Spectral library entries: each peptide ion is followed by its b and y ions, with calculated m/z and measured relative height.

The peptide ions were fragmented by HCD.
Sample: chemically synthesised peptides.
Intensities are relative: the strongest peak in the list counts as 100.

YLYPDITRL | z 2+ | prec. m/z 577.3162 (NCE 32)
132.102 1 y1
277.155 41 b2
357.711 28 y6^2
389.251 4 y3
439.243 10 y7^2
440.218 1 b3
502.335 18 y4
617.362 13 y5
714.414 100 y6
877.478 45 y7
990.562 7 y8

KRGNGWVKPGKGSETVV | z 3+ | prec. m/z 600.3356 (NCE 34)
118.086 73 y1
217.155 25 y2
350.188 23 b6^2
399.722 34 b7^2
463.770 32 b8^2
699.369 34 b6
741.402 38 b14^2
791.926 52 b15^2
798.437 100 b7
841.460 44 b16^2
873.468 49 y9
926.532 41 b8

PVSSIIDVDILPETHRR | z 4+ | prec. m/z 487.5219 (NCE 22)
175.119 1 y1
197.128 1 b2
265.812 1 y6^3
284.160 2 b3
341.202 1 y8^3
371.193 5 b4
379.544 1 y9^3
398.215 17 y6^2
412.567 7 y10^3
450.909 2 y11^3
454.757 20 y7^2
484.277 30 b5
488.604 3 y12^3
511.299 35 y8^2
568.812 100 y9^2
597.361 9 b6
618.346 29 y10^2
675.860 66 y11^2
712.388 31 b7
732.402 4 y12^2
811.456 1 b8
926.483 6 b9
1039.567 2 b10

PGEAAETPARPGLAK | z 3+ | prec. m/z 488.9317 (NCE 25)
147.113 21 y1
155.081 30 b2
218.150 6 y2
284.124 21 b3
355.161 13 b4
405.253 14 y8^2
426.198 5 b5
455.777 25 y9^2
490.743 5 b10^2
520.298 11 y10^2
555.241 12 b6
555.817 24 y11^2
591.336 40 y12^2
624.323 13 b13^2
655.857 32 y13^2
659.841 17 b14^2
684.367 100 y14^2
809.499 20 y8
910.547 4 y9

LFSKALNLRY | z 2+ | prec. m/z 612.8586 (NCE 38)
182.081 10 y1
261.160 15 b2
338.182 4 y2
348.192 4 b3
439.266 11 y7^2
451.266 5 y3
482.782 9 y8^2
547.324 7 b5
556.317 8 y9^2
565.309 20 y4
678.393 45 y5
749.430 100 y6
877.525 25 y7
964.557 81 y8
1111.626 10 y9

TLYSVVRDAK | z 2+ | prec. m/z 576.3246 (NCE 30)
147.113 10 y1
215.139 49 b2
218.150 34 y2
333.177 5 y3
378.202 6 b3
387.727 3 y7^2
465.234 1 b4
469.259 43 y8^2
489.278 6 y4
525.801 10 y9^2
564.303 1 b5
588.346 17 y5
687.415 14 y6
774.447 59 y7
819.472 1 b7
934.499 31 b8
937.510 100 y8
1005.536 7 b9
1050.594 1 y9

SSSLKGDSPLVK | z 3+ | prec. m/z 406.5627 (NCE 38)
147.113 100 y1
175.071 49 b2
228.663 18 y4^2
246.181 71 y2
262.103 3 b3
272.179 2 y5^2
359.265 16 y3
422.250 25 y8^2
456.318 54 y4
478.792 2 y9^2
503.282 7 b5
522.308 3 y10^2
543.350 40 y5
560.304 3 b6
565.824 2 y11^2
658.377 7 y6
675.331 28 b7
715.398 76 y7
762.363 5 b8
843.493 30 y8

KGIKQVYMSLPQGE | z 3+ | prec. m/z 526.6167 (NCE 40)
148.060 100 y1
186.124 3 b2
205.082 61 y2
299.208 9 b3
327.719 1 b6^2
333.140 2 y3
409.250 3 b7^2
430.193 9 y4
474.770 2 b8^2
518.286 6 b9^2
555.361 4 b5
574.828 3 b10^2
654.430 8 b6
817.493 6 b7
948.534 3 b8
1035.566 9 b9
1148.650 7 b10

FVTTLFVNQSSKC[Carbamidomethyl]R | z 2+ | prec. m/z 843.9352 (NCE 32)
175.119 34 y1
247.144 22 b2
637.309 26 y5
670.343 19 y11^2
720.867 38 y12^2
765.367 14 y6
879.410 58 y7
978.479 53 y8
1125.547 100 y9
1238.631 32 y10
1339.679 20 y11
1440.726 24 y12

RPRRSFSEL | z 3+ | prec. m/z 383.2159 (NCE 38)
132.102 100 y1
205.635 8 b3^2
254.161 33 b2
283.685 24 b4^2
327.201 12 b5^2
400.736 69 b6^2
410.262 12 b3
444.252 26 b7^2
496.270 6 y8^2
508.773 6 b8^2

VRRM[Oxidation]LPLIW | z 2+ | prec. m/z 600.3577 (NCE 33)
205.097 100 y1
256.177 7 b2
318.181 52 y2
336.702 9 b5^2
385.229 6 b6^2
412.278 12 b3
441.771 55 b7^2
498.313 83 b8^2
528.318 32 y4
550.823 6 y8^2
641.402 14 y5
672.397 9 b5
882.534 8 b7